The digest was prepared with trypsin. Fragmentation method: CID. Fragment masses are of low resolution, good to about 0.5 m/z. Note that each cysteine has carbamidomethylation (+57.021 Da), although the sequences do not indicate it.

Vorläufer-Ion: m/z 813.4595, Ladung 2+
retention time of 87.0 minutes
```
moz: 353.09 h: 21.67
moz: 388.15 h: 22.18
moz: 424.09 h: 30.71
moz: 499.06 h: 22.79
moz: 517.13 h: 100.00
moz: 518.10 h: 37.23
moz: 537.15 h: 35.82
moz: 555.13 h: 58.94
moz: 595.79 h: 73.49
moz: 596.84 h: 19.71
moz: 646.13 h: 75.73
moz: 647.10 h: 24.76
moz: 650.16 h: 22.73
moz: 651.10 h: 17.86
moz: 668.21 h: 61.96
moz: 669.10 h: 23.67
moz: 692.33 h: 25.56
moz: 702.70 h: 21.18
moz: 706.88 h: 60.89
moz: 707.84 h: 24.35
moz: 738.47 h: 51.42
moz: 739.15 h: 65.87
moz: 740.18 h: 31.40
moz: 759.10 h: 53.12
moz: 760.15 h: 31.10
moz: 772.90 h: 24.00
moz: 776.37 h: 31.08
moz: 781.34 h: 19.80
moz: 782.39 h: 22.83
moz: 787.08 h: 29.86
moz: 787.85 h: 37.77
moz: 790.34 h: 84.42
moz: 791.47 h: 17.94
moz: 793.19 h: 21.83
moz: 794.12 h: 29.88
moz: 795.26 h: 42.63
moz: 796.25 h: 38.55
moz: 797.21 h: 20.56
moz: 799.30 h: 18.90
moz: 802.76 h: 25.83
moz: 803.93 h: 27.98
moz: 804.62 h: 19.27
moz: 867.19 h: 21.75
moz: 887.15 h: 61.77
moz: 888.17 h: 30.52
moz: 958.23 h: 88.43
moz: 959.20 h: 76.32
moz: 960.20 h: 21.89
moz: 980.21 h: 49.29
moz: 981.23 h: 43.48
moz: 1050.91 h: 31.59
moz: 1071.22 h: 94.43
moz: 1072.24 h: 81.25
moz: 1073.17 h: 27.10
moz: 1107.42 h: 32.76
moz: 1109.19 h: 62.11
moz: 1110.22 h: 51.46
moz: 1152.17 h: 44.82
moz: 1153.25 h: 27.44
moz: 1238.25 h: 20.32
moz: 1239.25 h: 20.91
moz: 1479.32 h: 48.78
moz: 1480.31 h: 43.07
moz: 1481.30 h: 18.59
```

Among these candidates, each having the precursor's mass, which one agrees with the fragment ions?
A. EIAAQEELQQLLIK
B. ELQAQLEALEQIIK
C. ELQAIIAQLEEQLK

Chosen: C (ELQAIIAQLEEQLK). The number of matched b and y ions is 2 for A, 2 for B and 16 for C.

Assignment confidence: confident
Fragment matches: b3-18 at 353.09, y3 at 388.15, y4-18 at 499.06, y4 at 517.13, y4 13C at 518.10, b5 at 555.13, y5 at 646.13, y5 13C at 647.10, b6-18 at 650.16, b6 at 668.21, b6 13C at 669.10, y12^2 at 692.33, b7 at 739.15, b7 13C at 740.18, y6 at 759.10, y6 13C at 760.15, b8 at 867.19, y7 at 887.15, y7 13C at 888.17, y8 at 958.23, b9 at 980.21, y9 at 1071.22, y9 13C at 1072.24, b10 at 1109.19, b10 13C at 1110.22, b11 at 1238.25